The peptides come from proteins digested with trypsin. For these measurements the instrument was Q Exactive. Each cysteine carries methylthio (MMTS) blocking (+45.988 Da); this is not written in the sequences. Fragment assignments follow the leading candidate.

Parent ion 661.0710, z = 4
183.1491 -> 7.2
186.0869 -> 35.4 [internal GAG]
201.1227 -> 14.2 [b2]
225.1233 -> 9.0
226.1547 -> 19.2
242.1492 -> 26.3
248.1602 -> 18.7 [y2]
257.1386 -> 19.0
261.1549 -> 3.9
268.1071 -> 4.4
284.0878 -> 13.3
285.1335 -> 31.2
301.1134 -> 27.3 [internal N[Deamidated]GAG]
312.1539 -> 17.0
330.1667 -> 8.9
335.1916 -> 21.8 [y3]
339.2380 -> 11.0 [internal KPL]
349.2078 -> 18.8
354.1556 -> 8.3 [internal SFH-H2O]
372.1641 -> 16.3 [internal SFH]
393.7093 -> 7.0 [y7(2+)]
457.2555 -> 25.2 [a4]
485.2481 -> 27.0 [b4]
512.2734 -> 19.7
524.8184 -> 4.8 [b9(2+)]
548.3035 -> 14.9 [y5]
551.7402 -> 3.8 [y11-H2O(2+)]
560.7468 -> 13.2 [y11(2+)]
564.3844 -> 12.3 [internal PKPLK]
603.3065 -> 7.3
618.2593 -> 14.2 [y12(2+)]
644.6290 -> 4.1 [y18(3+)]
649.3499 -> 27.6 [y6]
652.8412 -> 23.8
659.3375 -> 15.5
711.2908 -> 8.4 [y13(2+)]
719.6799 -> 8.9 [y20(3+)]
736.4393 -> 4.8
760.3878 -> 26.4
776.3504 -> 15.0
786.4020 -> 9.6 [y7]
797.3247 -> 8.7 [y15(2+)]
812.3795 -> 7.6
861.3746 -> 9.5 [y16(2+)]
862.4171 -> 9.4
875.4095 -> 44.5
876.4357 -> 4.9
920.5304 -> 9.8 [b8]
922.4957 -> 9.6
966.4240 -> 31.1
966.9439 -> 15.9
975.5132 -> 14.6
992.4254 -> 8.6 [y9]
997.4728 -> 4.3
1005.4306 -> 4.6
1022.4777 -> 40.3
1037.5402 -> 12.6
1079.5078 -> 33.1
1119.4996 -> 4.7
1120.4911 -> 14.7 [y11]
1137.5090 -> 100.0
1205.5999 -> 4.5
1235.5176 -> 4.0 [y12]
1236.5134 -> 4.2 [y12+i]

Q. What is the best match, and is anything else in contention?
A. ISFHPKPLKGDWN[Deamidated]GAGCHTNVSTK
Match confidence: high

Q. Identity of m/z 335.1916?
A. For m/z 335.1916, the assignment is y3: the last 3 residues (STK), charge 1+.

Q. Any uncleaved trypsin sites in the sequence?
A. 1 found, after K9.

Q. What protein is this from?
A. Glutamine synthetase (GLN1, P32288), residues 233 to 256.

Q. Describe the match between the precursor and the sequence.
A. A theoretical m/z of 661.0717 puts the error at -1.1 ppm.